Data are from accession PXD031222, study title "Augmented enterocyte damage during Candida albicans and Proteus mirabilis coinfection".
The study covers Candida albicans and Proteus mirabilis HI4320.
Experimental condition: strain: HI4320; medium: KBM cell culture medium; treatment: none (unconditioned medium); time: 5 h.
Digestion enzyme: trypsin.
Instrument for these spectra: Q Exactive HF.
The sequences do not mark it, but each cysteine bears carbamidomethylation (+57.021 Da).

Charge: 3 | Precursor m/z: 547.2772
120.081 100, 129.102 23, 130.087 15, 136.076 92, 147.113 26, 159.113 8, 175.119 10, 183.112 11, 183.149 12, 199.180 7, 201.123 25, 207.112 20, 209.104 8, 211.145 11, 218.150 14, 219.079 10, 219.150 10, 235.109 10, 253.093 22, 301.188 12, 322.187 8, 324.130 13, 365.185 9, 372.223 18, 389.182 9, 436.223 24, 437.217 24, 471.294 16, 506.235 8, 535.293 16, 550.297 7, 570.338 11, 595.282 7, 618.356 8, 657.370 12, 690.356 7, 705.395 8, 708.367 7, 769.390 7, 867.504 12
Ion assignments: 147.113 y1 +K | 218.150 y2 +A | 365.185 y3 +M(+15.99) | 436.223 y4 +A | 535.293 y5 +V | 769.390 y7 +SF | 322.187 b3 +IAH | 437.217 b4 +D | 550.297 b5 +I | 708.367 b7 +SA | 129.102 y1-18 | 130.087 y1-17 | 201.123 y2-17 | 301.188 y3-64 | 372.223 y4-64 | 471.294 y5-64 | 705.395 y7-64 | 690.356 b7-18 | 207.112 internal AY-28 | 209.104 internal AH | 219.079 internal AM(+15.99) | 235.109 internal AY | 253.093 internal HD | 324.130 internal AHD | 389.182 internal VAM(+15.99)A | 120.081 immonium F | 136.076 immonium Y
Interpretation: IAHDISAYSFVAM(+15.99)AK
Estimated probability: 99%
PTMs: oxidation on M13; Molecular formula: C74H114N18O22S; Calculated mass: 1638.8076 Da; Protein's organism: Proteus mirabilis; Precursor neutral mass: 1638.810 Da; Stretches of unproven order: I1-H3, S6-A7, S9-F10